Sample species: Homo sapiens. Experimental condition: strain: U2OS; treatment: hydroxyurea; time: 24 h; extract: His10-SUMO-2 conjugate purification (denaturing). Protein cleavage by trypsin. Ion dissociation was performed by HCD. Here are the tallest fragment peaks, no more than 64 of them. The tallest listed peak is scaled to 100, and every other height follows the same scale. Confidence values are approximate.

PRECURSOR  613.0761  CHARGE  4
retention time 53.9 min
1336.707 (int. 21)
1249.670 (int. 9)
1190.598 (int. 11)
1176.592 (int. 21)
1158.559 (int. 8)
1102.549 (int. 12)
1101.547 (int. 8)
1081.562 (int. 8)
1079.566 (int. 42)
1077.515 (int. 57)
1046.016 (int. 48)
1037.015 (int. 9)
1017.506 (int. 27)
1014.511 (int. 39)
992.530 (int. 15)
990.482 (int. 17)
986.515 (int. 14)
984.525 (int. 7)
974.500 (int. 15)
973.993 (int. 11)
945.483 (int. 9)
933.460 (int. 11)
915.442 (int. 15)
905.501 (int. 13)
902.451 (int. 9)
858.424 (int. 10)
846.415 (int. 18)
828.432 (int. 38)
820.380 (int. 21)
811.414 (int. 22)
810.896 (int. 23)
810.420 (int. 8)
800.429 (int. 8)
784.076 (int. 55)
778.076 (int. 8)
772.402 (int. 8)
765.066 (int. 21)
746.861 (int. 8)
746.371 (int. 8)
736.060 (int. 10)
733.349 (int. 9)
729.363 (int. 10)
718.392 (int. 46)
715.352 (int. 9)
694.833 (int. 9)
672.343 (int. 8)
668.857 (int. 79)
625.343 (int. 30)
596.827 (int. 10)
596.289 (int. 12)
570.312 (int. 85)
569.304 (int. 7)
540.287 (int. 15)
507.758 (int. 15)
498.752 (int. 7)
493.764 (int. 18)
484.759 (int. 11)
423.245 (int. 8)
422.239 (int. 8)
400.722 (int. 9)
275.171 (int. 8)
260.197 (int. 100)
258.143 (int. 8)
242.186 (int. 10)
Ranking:
  VGSGSGRNLWVSGLSSTTRATDLK (99%)
PTMs: none
Molecular formula: C103H173N33O36
Precursor mass error: +1.3 ppm
Intensity explained: 58%
Bond coverage: 13 of 23
Observed mass: 2448.275 Da
Stretches of unproven order: G4-N8, T17-D22, L23-K24
Fragment assignments:
ion	m/z
y2-H2O	242.186
int. SGL	258.143
y2	260.197
b10-H2O++	498.752
b10++	507.758
y10++	540.287
int. RNLW	570.312
y11++	596.827
y12++	625.343
y13++	668.857
b8	715.352
y14++	718.392
y21+++	736.060
y22+++	765.066
y23+++	784.076
b9-H2O	810.420
b9-NH3	811.414
b9	828.432
y8	905.501
a10	986.515
y9	992.530
b10	1014.511
y10	1079.566
y12	1249.670
y13	1336.707